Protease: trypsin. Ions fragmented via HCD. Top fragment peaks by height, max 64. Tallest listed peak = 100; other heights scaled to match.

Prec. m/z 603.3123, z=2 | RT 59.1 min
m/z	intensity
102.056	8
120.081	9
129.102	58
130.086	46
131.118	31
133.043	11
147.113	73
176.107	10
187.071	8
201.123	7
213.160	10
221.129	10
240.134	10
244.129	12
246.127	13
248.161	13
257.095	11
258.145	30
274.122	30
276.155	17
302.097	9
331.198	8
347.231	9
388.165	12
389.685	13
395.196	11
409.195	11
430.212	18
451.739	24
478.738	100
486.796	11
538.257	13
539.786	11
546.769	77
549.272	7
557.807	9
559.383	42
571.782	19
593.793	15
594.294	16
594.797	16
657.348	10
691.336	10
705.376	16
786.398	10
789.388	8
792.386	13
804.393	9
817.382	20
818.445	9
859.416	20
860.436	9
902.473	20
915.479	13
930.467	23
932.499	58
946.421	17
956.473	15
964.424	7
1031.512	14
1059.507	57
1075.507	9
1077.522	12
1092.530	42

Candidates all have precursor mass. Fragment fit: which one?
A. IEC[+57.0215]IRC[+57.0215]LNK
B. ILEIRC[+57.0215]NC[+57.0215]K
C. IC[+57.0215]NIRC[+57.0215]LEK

The answer is C. Matched b and y ion counts: 4 for A, 4 for B and 14 for C.

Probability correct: 0.99
Annotation: 102.056 is imm(E), 129.102 is y1-H2O, 130.086 is y1-NH3, 133.043 is imm(C(cam)), 147.113 is y1, 246.127 is a2, 258.145 is y2-H2O, 274.122 is b2, 276.155 is y2, 388.165 is b3, 409.195 is b6(2+), 538.257 is y8-NH3(2+), 546.769 is y8(2+), 549.272 is y4, 594.797 is precursor-NH3(2+), 657.348 is b5, 705.376 is y5, 789.388 is a6, 817.382 is b6, 902.473 is a7, 915.479 is y7-NH3, 930.467 is b7, 932.499 is y7, 1031.512 is a8, 1059.507 is b8, 1075.507 is y8-NH3, 1092.530 is y8